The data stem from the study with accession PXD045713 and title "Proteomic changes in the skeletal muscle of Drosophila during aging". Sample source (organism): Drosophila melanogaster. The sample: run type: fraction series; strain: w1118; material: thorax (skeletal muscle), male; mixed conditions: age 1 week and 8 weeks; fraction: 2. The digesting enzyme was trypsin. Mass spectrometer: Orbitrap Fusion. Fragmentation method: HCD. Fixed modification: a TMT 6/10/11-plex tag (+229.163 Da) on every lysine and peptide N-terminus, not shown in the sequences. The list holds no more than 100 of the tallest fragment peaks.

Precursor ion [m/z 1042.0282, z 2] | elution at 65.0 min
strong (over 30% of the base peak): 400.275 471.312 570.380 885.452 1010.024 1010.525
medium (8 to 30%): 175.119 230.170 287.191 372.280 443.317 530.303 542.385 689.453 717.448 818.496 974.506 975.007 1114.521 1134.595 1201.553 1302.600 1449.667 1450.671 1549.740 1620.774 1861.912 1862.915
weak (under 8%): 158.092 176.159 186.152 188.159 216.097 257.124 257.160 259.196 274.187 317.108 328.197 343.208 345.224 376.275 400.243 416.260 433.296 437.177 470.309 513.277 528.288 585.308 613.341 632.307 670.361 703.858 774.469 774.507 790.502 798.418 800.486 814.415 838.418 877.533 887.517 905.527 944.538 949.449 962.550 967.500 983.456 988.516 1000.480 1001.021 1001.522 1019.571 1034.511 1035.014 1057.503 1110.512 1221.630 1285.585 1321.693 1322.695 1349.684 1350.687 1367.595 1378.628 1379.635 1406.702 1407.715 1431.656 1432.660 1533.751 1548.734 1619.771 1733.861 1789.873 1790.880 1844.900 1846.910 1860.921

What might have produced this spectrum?
GLAVFTSGGDSQGM[Oxidation]NAAVR, probability 99%

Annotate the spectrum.
y1 175.119
y2 274.187
y3 345.224
y4 416.260
y5 530.303
y9 949.449
b1 287.191
b2 400.275
b3 471.312
b4 570.380
b5 717.448
b6 818.496
b7 905.527
b8 962.550
b9 1019.571
b10 1134.595
b11 1221.630
b12 1349.684
b13 1406.702
y1-NH3 158.092
y2-NH3 257.160
y3-NH3 328.197
y5-NH3 513.277
y6-CH4SO 613.341
y7-CH4SO 670.361
y8-CH4SO 798.418
y9-CH4SO 885.452
y10-CH4SO 1000.480
y11-CH4SO 1057.503
y12-CH4SO 1114.521
y13-CH4SO 1201.553
y14-CH4SO 1302.600
y15-CH4SO 1449.667
y16-CH4SO 1548.734
y17-CH4SO 1619.771
b6-H2O 800.486
b7-H2O 887.517
b8-H2O 944.538
a1 259.196
a2 372.280
a3 443.317
a4 542.385
a5 689.453
a6 790.502
a7 877.533
a12 1321.693
precursor-CH4SO²⁺ 1010.024
internal SQ 216.097
internal NAA 257.124
internal SGGD 317.108
cleaved tag 230.170
a12 iso1 1322.695
b12 iso1 1350.687
b13 iso1 1407.715
y15-CH4SO iso1 1450.671
y16-CH4SO iso1 1549.740
y17-CH4SO iso1 1620.774

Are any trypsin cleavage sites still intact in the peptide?
None present.

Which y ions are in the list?
y1, y2, y3, y4, y5 and y9.

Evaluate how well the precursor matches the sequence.
+2.5 ppm, based on a calculated m/z of 1042.0256.

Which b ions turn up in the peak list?
b1, b2, b3, b4, b5, b6, b7, b8, b9, b10, b11, b12 and b13.